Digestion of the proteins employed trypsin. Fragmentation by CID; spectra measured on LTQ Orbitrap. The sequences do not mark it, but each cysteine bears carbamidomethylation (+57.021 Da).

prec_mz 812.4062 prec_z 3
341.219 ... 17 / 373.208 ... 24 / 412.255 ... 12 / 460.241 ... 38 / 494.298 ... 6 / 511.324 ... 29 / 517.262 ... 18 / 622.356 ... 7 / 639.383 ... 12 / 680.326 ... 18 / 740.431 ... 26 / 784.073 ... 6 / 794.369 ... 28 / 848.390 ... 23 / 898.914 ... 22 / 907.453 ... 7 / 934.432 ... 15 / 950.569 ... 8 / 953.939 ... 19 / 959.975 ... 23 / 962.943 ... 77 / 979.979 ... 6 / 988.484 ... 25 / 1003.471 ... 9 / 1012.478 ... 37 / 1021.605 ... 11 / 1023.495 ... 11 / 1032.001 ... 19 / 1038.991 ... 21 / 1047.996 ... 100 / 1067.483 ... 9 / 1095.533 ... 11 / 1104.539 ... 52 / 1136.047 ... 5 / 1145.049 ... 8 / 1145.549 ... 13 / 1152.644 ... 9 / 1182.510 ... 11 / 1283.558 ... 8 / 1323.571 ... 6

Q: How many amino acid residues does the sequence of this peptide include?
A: The peptide is 23 residues long.

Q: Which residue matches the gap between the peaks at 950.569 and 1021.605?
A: Observed difference: 71.036. Matching residue: alanine (A). Residue mass: 71.037.

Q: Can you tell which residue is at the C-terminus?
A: Lysine [K].

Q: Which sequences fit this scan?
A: NLIAVGATPLAMTDCLNYGSPEK (99%)

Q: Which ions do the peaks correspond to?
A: 1047.996 (y20++) | 962.943 (y18++) | 1104.539 (y21++) | 460.241 (y4) | 1012.478 (y19++) | 511.324 (b5) | 794.369 (y7) | 740.431 (b8) | 373.208 (y3) | 848.390 (y15++) | 898.914 (y16++) | 1038.991 (y20-H2O++) | 953.939 (y18-H2O++) | 680.326 (y6) | 517.262 (y5) | 341.219 (b3) | 934.432 (y17++) | 412.255 (b4) | 639.383 (b7) | 1021.605 (b11) | 1095.533 (y21-H2O++) | 1182.510 (y10) | 1152.644 (b12) | 1067.483 (y9) | 1003.471 (y19-H2O++) | 1283.558 (y11) | 950.569 (b10) | 622.356 (b7-NH3) | 907.453 (y8) | 494.298 (b5-NH3)